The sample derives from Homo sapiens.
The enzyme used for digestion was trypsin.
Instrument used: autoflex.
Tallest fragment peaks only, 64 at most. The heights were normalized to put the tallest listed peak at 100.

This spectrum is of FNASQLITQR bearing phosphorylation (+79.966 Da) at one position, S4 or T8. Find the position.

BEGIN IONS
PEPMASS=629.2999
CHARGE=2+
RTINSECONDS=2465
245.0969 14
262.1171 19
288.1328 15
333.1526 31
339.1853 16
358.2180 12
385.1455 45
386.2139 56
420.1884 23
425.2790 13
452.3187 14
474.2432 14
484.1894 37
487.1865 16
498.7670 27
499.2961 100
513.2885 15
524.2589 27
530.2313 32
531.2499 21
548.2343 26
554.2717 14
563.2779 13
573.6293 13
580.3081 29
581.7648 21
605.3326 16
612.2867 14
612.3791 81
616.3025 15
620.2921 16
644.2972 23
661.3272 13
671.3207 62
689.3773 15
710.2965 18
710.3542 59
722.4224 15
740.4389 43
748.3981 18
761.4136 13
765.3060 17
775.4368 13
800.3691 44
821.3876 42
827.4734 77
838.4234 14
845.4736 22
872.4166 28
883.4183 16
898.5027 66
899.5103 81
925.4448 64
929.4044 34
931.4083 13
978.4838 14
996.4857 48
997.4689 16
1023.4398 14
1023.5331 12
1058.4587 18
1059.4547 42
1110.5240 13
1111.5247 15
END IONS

The modification is assigned to T8: FNASQLIT[Phospho]QR. ion(s): b4+ at 420.1884, y3+ at 484.1894 and y5+ at 710.3542 | fits: T8 | does not fit: S4.

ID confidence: high
Peak annotations:
262.12 → b2+
333.15 → b3+
386.21 → y3-H3PO4+
420.19 → b4+
484.19 → y3+
499.30 → y4-H3PO4+
530.23 → b5-H2O+
580.31 → prec-H3PO4++
612.38 → y5-H3PO4+
620.29 → prec-H2O++
644.30 → b6-NH3+
661.33 → b6+
710.35 → y5+
740.44 → y6-H3PO4+
821.39 → y6-NH3+
827.47 → y7-H3PO4+
838.42 → y6+
898.50 → y8-H3PO4+
925.44 → y7+
996.49 → y8+
1110.52 → y9+
1111.52 → y9+ isotope